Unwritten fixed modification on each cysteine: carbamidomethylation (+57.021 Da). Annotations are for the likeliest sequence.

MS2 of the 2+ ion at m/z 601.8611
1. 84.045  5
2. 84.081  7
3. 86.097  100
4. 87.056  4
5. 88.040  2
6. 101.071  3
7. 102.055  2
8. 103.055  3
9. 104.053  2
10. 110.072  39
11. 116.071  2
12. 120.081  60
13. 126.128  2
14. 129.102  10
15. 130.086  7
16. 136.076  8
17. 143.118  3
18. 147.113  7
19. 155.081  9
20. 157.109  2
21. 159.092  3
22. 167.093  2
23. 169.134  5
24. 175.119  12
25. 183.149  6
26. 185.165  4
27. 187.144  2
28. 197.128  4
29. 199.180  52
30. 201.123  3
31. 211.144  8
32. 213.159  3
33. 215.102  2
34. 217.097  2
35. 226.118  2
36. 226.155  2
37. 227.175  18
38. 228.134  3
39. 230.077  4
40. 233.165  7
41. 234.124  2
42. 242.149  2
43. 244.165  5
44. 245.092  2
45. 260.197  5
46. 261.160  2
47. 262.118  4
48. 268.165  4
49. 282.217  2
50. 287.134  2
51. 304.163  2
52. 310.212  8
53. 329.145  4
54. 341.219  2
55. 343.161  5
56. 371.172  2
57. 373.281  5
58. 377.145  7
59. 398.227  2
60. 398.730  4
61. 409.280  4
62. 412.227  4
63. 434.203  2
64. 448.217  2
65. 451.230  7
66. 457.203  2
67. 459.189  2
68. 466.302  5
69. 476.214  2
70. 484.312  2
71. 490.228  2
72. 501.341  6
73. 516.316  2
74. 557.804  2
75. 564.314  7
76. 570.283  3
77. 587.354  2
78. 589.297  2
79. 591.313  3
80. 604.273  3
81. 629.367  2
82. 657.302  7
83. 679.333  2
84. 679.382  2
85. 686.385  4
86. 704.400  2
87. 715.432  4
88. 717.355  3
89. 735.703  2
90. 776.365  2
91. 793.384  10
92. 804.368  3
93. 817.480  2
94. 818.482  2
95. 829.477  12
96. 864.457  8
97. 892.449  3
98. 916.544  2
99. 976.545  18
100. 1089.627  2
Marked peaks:
147.113,y1
260.197,y2
373.281,y3
501.341,y4
715.432,y6
829.477,y7
976.545,y8
1089.627,y9
227.175,b2
129.102,y1-18
130.086,y1-17
484.312,y4-17
199.180,a2
215.102,int DV
228.134,int VQ
230.077,int ND
233.165,int LF-28
234.124,int FN-28
242.149,int QI
261.160,int LF
262.118,int FN
329.145,int NDV
341.219,int VQI
343.161,int DVQ
377.145,int FND
457.203,int NDVQ
476.214,int FNDV
490.228,int LFND
84.045,imm. Q-17
84.081,imm. K-17
86.097,imm. L/I
87.056,imm. N
88.040,imm. D
101.071,imm. Q
120.081,imm. F
First choice: LLFNDVQILK
Reliability: 99%
Mass error: +0.5 ppm
Cleavages seen: 8 of 9
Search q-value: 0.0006
Species: Dicentrarchus labrax
Measured neutral mass: 1201.708 Da
Residues whose order the peaks leave open: D5-V6

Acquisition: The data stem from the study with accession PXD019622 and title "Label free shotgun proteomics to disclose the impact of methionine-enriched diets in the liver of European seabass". Species of origin: Dicentrarchus labrax. Conditions of this sample: material: liver; time: 85 days of feeding. Proteins were subjected to digestion with trypsin. Data were collected on Q Exactive.